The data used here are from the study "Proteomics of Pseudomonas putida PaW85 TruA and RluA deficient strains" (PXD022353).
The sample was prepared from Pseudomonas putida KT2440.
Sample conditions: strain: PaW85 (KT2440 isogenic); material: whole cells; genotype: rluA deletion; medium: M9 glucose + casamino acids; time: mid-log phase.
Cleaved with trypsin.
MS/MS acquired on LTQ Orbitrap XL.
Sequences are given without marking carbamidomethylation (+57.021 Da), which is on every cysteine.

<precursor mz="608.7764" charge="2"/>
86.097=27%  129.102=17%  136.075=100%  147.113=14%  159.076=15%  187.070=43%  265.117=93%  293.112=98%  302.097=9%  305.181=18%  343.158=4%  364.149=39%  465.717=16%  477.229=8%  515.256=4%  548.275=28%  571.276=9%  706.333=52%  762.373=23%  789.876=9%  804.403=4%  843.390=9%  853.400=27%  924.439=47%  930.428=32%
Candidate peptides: {"YEAFGTAGN(+0.98)ASK": "98%"}
Modifications: deamidation on N9
Precursor error: -2.1 ppm
Intensity explained: 77%
Bond coverage: 6 of 11
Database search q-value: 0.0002
Protein match: Fructose-1,6-bisphosphate aldolase (fba, Q88D67)
Neutral mass: 1215.538 Da
Ion assignments:
- 136.075: imm(Y)
- 293.112: b2
- 265.117: a2
- 706.333: y8
- 924.439: y10
- 187.070: internal N(+0.98)A
- 364.149: b3
- 853.400: y9
- 305.181: y3
- 129.102: y1-H2O
- 159.076: internal GT
- 147.113: y1
- 477.229: y5